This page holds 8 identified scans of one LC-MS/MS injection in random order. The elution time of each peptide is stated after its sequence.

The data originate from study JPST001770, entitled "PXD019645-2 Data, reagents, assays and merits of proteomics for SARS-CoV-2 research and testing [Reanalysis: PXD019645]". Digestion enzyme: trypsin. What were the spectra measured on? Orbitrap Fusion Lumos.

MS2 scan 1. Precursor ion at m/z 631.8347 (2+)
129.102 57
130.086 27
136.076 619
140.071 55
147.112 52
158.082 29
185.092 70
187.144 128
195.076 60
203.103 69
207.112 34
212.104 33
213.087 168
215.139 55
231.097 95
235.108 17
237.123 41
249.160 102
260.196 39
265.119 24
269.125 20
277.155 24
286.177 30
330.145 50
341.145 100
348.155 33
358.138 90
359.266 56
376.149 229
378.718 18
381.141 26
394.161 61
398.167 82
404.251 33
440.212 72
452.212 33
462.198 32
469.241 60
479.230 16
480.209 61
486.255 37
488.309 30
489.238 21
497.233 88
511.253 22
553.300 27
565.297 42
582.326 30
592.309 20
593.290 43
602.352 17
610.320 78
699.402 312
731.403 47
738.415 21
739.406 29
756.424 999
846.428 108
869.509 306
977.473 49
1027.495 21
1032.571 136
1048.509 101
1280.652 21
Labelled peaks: 147.112 [y1], 260.196 [y2], 359.266 [y3], 488.309 [y4], 602.352 [y5], 699.402 [y6], 756.424 [y7], 378.718 [y7^2], 869.509 [y8], 1032.571 [y9], 231.097 [b2], 394.161 [b3], 129.102 [y1-18], 130.086 [y1-17], 738.415 [y7-18], 213.087 [b2-18], 376.149 [b3-18], 489.238 [b4-18], 203.103 [a2], 212.104 [internal PN], 237.123 [internal TY-28], 249.160 [internal YL-28], 265.119 [internal TY], 269.125 [internal GPN], 277.155 [internal YL], 341.145 [internal PNE], 398.167 [internal GPNE], 440.212 [internal PNEV], 553.300 [internal PNEVL], 136.076 [imm. Y]
Sequences that fit:
- ETYLGPNEVLK, very strong, 99%
RT: 10.1 min

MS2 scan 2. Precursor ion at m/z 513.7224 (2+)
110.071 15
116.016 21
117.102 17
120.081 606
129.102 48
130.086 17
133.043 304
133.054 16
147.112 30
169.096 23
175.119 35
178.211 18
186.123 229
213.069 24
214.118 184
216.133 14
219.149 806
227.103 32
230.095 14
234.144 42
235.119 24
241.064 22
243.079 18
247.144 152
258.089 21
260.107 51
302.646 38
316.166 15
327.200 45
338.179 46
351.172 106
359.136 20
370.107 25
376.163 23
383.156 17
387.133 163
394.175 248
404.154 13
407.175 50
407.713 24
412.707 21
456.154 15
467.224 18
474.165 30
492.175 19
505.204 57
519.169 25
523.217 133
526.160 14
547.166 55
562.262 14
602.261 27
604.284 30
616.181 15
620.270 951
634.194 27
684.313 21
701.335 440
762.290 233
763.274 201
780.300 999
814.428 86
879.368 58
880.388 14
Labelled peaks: 147.112 [y1], 234.144 [y2], 394.175 [y3], 523.217 [y4], 620.270 [y5], 780.300 [y6], 879.368 [y7], 247.144 [b2], 407.175 [b3], 129.102 [y1-18], 130.086 [y1-17], 216.133 [y2-18], 376.163 [y3-18], 602.261 [y5-18], 762.290 [y6-18], 763.274 [y6-17], 219.149 [a2], 505.204 [precursor-17^2], 227.103 [internal PE], 230.095 [internal C[Carbamidomethyl]P-28], 258.089 [internal C[Carbamidomethyl]P], 260.107 [internal VC[Carbamidomethyl]], 387.133 [internal C[Carbamidomethyl]PE], 474.165 [internal PEC[Carbamidomethyl]S], 547.166 [internal C[Carbamidomethyl]PEC[Carbamidomethyl]], 120.081 [imm. F], 133.043 [imm. C(cam)]
Sequences that fit:
- FVC[Carbamidomethyl]PEC[Carbamidomethyl]SK, very strong, 99%
Probable second peptide in the scan: NVIPHEYR/2 at m/z 514.27, with 175.119 [y1], 214.118 [b2], 327.200 [b3], 338.179 [y2], 467.224 [y3], 604.284 [y4], 701.335 [y5]
RT: 5.2 min

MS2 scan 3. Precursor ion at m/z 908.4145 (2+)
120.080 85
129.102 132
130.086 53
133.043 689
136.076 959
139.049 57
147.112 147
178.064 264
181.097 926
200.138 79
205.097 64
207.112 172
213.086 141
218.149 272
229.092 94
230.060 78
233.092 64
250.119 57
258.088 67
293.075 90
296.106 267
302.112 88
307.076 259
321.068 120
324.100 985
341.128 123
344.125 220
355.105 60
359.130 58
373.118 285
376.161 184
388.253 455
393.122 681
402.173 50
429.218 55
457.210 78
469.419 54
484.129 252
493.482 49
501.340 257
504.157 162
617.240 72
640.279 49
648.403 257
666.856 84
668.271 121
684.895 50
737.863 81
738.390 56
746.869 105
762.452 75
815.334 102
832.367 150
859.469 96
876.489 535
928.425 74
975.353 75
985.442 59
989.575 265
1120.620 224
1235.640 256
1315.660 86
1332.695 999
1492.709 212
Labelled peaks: 147.112 [y1], 218.149 [y2], 388.253 [y4], 501.340 [y5], 648.403 [y6], 762.452 [y7], 876.489 [y8], 989.575 [y9], 1120.620 [y10], 1235.640 [y11], 1332.695 [y12], 666.856 [y12^2], 1492.709 [y13], 746.869 [y13^2], 324.100 [b2], 484.129 [b3], 129.102 [y1-18], 130.086 [y1-17], 200.138 [y2-18], 859.469 [y8-17], 1315.660 [y12-17], 737.863 [y13-18^2], 296.106 [a2], 213.086 [internal PD], 229.092 [internal NN], 258.088 [internal C[Carbamidomethyl]P], 293.075 [internal C[Carbamidomethyl]C[Carbamidomethyl]-28], 321.068 [internal C[Carbamidomethyl]C[Carbamidomethyl]], 344.125 [internal PDM], 373.118 [internal C[Carbamidomethyl]PD], 376.161 [internal NNF], 457.210 [internal PDMI], 504.157 [internal C[Carbamidomethyl]PDM], 120.080 [imm. F], 133.043 [imm. C(cam)], 136.076 [imm. Y]
Sequences that fit:
- YC[Carbamidomethyl]C[Carbamidomethyl]PDMINNFLGLAK, very strong, 99%
RT: 15.4 min

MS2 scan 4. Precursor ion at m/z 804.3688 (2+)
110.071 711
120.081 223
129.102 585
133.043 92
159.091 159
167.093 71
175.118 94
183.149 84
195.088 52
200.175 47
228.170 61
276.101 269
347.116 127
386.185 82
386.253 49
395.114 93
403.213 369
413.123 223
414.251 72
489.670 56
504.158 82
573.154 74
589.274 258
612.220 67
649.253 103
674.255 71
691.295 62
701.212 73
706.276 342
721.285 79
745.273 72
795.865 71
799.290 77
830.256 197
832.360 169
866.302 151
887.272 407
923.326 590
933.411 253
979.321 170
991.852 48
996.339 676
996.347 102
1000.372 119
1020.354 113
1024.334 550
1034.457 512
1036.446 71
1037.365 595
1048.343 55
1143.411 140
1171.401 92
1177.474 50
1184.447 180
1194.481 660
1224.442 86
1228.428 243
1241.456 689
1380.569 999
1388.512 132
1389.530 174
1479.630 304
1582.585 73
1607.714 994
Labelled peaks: 175.118 [y1], 403.213 [y3], 589.274 [y5], 832.360 [y7], 933.411 [y8], 1034.457 [y9], 1194.481 [y10], 1380.569 [y11], 1479.630 [y12], 228.170 [b2], 414.251 [b3], 386.185 [y3-17], 1177.474 [y10-17], 200.175 [a2], 386.253 [a3], 795.865 [precursor-17^2], 133.043 [imm. C(cam)], 159.091 [imm. W]
Sequences that fit:
- KVWC[Carbamidomethyl]TTNEGEPMR, very strong, 99%
RT: 5.9 min

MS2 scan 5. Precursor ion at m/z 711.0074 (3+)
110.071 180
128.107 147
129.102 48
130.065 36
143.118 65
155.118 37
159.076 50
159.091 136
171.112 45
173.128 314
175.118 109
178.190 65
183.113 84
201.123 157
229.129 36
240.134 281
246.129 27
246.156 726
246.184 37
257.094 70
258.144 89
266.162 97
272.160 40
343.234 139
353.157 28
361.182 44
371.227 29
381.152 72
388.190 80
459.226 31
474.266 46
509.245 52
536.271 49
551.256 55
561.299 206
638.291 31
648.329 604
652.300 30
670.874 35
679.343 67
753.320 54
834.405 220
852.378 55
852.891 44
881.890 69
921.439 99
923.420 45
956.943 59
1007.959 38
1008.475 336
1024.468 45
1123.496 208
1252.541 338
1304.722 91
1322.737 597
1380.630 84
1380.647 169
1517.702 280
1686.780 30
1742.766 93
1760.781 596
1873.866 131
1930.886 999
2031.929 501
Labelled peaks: 175.118 [y1], 246.156 [y2], 361.182 [y3], 474.266 [y4], 561.299 [y5], 648.329 [y6], 834.405 [y7], 921.439 [y8], 1008.475 [y9], 1123.496 [y10], 1252.541 [y11], 1380.647 [y12], 1517.702 [y13], 852.378 [y15^2], 1760.781 [y16], 1873.866 [y17], 1930.886 [y18], 2031.929 [y19], 201.123 [b2], 258.144 [b3], 371.227 [b4], 229.129 [y2-17], 1742.766 [y16-18], 956.943 [y18-18^2], 1007.959 [y19-17^2], 183.113 [b2-18], 240.134 [b3-18], 173.128 [a2], 343.234 [a4], 143.118 [internal GL-28], 159.076 [internal TG], 171.112 [internal GL], 266.162 [internal HK], 272.160 [internal TGL], 381.152 [internal GGEH], 110.071 [imm. H], 159.091 [imm. W]
Sequences that fit:
- VTGLGGEHKEDSSWSSLDAR, very strong, 99%
RT: 7.4 min

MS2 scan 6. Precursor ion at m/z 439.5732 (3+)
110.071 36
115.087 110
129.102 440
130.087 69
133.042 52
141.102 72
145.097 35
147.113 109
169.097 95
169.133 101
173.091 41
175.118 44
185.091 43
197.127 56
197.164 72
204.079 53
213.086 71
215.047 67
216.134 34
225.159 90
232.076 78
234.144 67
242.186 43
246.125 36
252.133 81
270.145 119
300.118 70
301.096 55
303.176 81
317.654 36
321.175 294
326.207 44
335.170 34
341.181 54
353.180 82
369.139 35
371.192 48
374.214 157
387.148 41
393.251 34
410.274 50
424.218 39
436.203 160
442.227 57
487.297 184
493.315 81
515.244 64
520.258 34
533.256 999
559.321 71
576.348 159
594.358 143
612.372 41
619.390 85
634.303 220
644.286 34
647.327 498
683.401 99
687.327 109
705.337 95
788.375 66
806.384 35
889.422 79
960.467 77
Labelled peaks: 147.113 [y1], 234.144 [y2], 321.175 [y3], 436.203 [y4], 533.256 [y5], 634.303 [y6], 317.654 [y6^2], 705.337 [y7], 806.384 [y8], 242.186 [b2], 410.274 [b4], 612.372 [b6], 683.401 [b7], 129.102 [y1-18], 130.087 [y1-17], 216.134 [y2-18], 515.244 [y5-18], 687.327 [y7-18], 788.375 [y8-18], 889.422 [y9-18], 960.467 [y10-18], 225.159 [b2-17], 393.251 [b4-17], 197.127 [b4-17^2], 493.315 [b5-18], 594.358 [b6-18], 141.102 [internal PA-28], 145.097 [internal AT-28], 169.097 [internal PA], 173.091 [internal AT], 185.091 [internal PD-28], 213.086 [internal PD], 252.133 [internal PAT-18], 270.145 [internal PAT], 300.118 [internal PDS], 371.192 [internal PATT], 387.148 [internal PDSS], 442.227 [internal PATTA]
Sequences that fit:
- KLPATTATPDSSK, very strong, 99%
RT: 4.1 min

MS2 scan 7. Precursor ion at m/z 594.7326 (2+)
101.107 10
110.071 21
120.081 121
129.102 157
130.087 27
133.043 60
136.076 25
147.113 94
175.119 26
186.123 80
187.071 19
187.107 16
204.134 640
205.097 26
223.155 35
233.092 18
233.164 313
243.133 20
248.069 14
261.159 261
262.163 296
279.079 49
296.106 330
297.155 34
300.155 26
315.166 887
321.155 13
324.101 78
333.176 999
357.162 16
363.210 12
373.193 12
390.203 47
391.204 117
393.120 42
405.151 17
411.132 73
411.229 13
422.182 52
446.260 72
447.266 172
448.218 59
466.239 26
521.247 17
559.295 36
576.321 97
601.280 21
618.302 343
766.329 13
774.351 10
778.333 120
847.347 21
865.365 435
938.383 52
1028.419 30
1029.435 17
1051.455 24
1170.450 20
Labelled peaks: 175.119 [y1], 422.182 [y3], 521.247 [y4], 618.302 [y5], 778.333 [y6], 865.365 [y7], 1028.419 [y8], 324.101 [b2], 411.132 [b3], 405.151 [y3-17], 601.280 [y5-17], 847.347 [y7-18], 393.120 [b3-18], 133.043 [a1], 296.106 [a2], 357.162 [internal C[Carbamidomethyl]PV], 136.076 [imm. Y]
Sequences that fit:
- C[Carbamidomethyl]YSC[Carbamidomethyl]PVC[Carbamidomethyl]SR, very strong, 99%
RT: 4.9 min

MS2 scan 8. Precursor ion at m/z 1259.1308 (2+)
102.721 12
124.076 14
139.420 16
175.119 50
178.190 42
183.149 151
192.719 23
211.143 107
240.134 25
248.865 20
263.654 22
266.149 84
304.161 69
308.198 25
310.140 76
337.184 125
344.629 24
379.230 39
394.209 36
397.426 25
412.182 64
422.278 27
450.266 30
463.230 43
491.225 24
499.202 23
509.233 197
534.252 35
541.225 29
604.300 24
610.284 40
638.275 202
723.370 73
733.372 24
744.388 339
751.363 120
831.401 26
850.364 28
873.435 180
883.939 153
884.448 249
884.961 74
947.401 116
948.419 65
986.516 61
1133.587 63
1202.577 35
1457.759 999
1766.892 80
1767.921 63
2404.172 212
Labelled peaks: 175.119 [y1], 304.161 [y2], 534.252 [y4], 744.388 [y6], 873.435 [y7], 986.516 [y8], 1133.587 [y9], 1457.759 [y12], 1766.892 [y15], 883.939 [y15^2], 2404.172 [y22], 1202.577 [y22^2], 211.143 [b2], 308.198 [b3], 379.230 [b4], 450.266 [b5], 751.363 [b8], 604.300 [b7-18], 183.149 [a2], 422.278 [a5], 723.370 [a8], 240.134 [internal PAA], 266.149 [internal PPA], 310.140 [internal PPD], 337.184 [internal PPAA], 394.209 [internal PPAAG], 412.182 [internal PAAGD], 509.233 [internal PPAAGD], 541.225 [internal PAAGDE], 884.448 [y15^2 iso1]
Sequences that fit:
- LPPAAGDEPPDPNLFIEPITEER, very strong, 99%
RT: 15.3 min